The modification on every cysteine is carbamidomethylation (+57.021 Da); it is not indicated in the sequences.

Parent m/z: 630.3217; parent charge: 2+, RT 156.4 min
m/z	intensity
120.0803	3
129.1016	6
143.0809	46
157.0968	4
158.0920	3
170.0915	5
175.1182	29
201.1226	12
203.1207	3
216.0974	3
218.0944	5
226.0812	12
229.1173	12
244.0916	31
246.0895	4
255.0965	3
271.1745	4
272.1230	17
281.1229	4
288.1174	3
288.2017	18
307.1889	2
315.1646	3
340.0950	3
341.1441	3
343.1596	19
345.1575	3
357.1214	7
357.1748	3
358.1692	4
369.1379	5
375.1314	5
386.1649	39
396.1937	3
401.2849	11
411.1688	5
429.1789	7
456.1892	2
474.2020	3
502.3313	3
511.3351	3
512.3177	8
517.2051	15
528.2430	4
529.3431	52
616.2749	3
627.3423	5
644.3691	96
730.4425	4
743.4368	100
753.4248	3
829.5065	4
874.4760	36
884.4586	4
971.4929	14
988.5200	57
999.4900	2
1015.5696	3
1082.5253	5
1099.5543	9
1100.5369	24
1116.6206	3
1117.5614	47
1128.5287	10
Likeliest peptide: (+43.01)-VENMVDQLLR
Certainty: 99%
PTMs: carbamylation on the N-terminus
Chemical formula: C52H90N16O18S
Calculated mass: 1258.6340 Da
Intensity explained: 85%
Cleavages seen: 9 of 9
From protein: Isoleucine--tRNA ligase, cytoplasmic (IARS1, P41252)
Location: 419-428
Neutral mass: 1258.629 Da
Fragment matches:
743.4368,y6
644.3691,y5
988.5200,y8
529.3431,y4
1117.5614,y9
143.0809,b1
386.1649,b3
874.4760,y7
244.0916,EN internal
175.1182,y1
1100.5369,y9-NH3
343.1596,VDQ internal
288.2017,y2
272.1230,b2
517.2051,b4
971.4929,y8-NH3
226.0812,EN-H2O internal
401.2849,y3
1099.5543,y9-H2O
512.3177,y4-NH3
357.1214,ENM-H2O internal
627.3423,y5-NH3
218.0944,NM-CO internal
369.1379,b3-NH3
375.1314,ENM internal
246.0895,NM internal
358.1692,a3
271.1745,y2-NH3
345.1575,NMV internal
216.0974,EN-CO internal
474.2020,ENMV internal
357.1748,DQL internal
511.3351,y4-H2O
616.2749,b5
158.0920,y1-NH3

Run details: Origin (species): Homo sapiens. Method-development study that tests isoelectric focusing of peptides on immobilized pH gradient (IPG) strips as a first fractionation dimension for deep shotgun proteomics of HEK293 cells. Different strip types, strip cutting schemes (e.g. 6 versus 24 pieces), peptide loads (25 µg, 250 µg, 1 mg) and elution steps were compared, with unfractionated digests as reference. The sample: run type: fraction series; strain: HEK293; material: cells; dose: 1 mg peptide; fraction: 01. The digesting enzyme was trypsin. How were the ions fragmented? By HCD.